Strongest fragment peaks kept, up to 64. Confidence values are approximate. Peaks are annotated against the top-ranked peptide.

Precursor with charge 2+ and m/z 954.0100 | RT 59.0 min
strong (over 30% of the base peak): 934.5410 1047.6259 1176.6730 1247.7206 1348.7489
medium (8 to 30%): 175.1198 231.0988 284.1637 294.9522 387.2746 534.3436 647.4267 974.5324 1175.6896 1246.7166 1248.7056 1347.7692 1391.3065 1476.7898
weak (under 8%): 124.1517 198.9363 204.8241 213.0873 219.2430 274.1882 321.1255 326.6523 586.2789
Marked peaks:
- y1, 175.1198
- y2, 274.1882
- y3, 387.2746
- y4, 534.3436
- y5, 647.4267
- y8, 934.5410
- y9, 1047.6259
- y10, 1175.6896
- y11, 1246.7166
- y12, 1347.7692
- b3-H2O, 284.1637
- TE-H2O internal, 213.0873
- TE internal, 231.0988
- y11 13C, 1247.7206
Top hit: LSTEQ[Deamidated]TAQLGTELFIVR (leaning); or LSTEQTAQ[Deamidated]LGTELFIVR (doubtful)
Source protein: Protein zyg-11 homolog B (ZYG11B, Q9C0D3)
Location: 479-495
Organism: Homo sapiens
Measured neutral mass: 1906.005 Da

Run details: Sample species: Homo sapiens. Proteins were subjected to digestion with trypsin. Peptides were fragmented with HCD.